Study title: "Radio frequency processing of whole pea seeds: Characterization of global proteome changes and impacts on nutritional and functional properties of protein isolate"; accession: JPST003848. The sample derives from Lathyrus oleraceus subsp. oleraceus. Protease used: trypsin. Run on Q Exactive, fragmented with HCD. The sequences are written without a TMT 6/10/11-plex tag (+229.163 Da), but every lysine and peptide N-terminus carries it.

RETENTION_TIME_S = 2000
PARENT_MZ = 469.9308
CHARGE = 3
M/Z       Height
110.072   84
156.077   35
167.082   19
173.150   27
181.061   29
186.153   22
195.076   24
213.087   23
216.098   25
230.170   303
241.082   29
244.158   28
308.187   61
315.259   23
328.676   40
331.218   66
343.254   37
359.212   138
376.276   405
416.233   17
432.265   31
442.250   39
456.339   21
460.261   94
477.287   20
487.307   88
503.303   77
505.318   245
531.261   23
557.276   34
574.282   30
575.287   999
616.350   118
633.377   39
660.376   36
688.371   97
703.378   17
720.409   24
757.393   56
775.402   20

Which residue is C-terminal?
It is lysine (K).

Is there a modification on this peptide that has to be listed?
No, there is none to report.

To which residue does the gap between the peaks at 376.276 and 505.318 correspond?
The difference is 129.042, which corresponds to glutamate (E), residue mass 129.043.

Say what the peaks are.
{"575.287": "b3", "376.276": "y1", "230.170": "whole tag", "505.318": "y2", "359.212": "b1", "616.350": "y3-17", "688.371": "b4", "460.261": "b2", "487.307": "y2-18", "331.218": "a1", "308.187": "y3-18^2+", "757.393": "b5-18", "442.250": "b2-18", "633.377": "y3", "660.376": "a4", "557.276": "b3-18", "432.265": "a2", "244.158": "y2-18^2+", "216.098": "internal-SQ", "720.409": "y4", "775.402": "b5", "703.378": "y4-17"}

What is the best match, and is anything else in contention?
ETDLSQEK
Reliability: very high

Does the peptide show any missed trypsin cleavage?
No.

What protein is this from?
Aminopeptidase (KIW84_051242, A0A9D4WJM1, Pisum sativum), residues 780 to 787 (shared; other genes: 5).